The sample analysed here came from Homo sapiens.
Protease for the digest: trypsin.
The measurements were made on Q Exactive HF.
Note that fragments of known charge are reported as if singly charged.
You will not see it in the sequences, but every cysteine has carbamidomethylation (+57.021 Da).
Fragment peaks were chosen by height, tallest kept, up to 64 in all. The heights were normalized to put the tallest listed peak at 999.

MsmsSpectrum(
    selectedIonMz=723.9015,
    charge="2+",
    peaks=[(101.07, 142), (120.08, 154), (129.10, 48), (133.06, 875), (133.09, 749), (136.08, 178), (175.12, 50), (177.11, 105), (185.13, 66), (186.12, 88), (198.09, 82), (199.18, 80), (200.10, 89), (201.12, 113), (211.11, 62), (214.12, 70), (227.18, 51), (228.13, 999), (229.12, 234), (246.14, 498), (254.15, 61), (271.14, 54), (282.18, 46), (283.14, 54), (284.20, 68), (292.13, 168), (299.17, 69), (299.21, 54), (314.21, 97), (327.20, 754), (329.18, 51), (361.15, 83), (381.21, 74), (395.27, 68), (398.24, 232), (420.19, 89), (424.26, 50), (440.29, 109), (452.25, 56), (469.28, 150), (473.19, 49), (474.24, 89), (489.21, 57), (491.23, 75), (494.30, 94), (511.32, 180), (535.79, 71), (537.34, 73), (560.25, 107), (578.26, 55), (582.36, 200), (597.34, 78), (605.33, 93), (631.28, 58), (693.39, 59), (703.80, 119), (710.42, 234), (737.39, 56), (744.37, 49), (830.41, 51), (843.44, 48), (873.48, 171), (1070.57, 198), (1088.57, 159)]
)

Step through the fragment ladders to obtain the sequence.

The precursor m/z of 723.9015 at charge 2+ translates to a neutral mass of 1445.788 Da.

The y series goes from the C-terminus, and its starting value is water plus a proton (19.018):
y1 133.06: +114.04 = N
y2 246.14: +113.08 = L/I
y 737.39: +491.25 = a stretch of undetermined residues
Final y -> MH+: 709.41 = a stretch of undetermined residues

The b ions, taken from the N-terminus, build up from a proton (1.007):
b2 228.13: +227.12 = perhaps A + R, or L/I + N, or Q + V (order unknown)
b3 327.20: +99.07 = V
b4 440.29: +113.09 = L/I
b5 511.32: +71.03 = A
b6 582.36: +71.04 = A
b7 710.42: +128.06 = Q
b8 873.48: +163.06 = Y
b10 1088.57: +215.09 = perhaps N + T, or Q + S (order unknown)
Gap between the last b ion and the whole peptide (MH+, less water): 340.22 = a stretch of undetermined residues

Joining the ladders at b 1088.57 and y 246.14: 113.09 = L/I

So far the sequence reads <227.12>VLAAQY<215.09>LLN, with masses in place of the unread parts. Leu and Ile weigh the same, so both are written L.

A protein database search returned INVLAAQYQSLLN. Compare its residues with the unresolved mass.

227.12 Da is IN, whose residues add up to 227.127.
215.09 Da is QS, whose residues add up to 215.091.
The peptide's calculated mass is 1445.788 Da.

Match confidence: confident, 99%
Fragment annotation: Q immonium at 101.07; y1 at 133.06; Y immonium at 136.08; int(LA) at 185.13; int(NV-28) at 186.12; int(LL-28) at 199.18; int(AQ) at 200.10; int(SL) at 201.12; b2-17 at 211.11; int(NV) at 214.12; int(LL) at 227.18; b2 at 228.13; y2-17 at 229.12; y2 at 246.14; int(AAQ) at 271.14; int(VLA) at 284.20; int(QY) at 292.13; a3 at 299.21; int(SLL) at 314.21; b3 at 327.20; int(QSL) at 329.18; int(NVLA) at 398.24; int(QYQ) at 420.19; b4 at 440.29; int(AQYQ) at 491.23; b5-17 at 494.30; b5 at 511.32; b6 at 582.36; b7-17 at 693.39; b7 at 710.42; y6 at 737.39; b8 at 873.48; b10-18 at 1070.57; b10 at 1088.57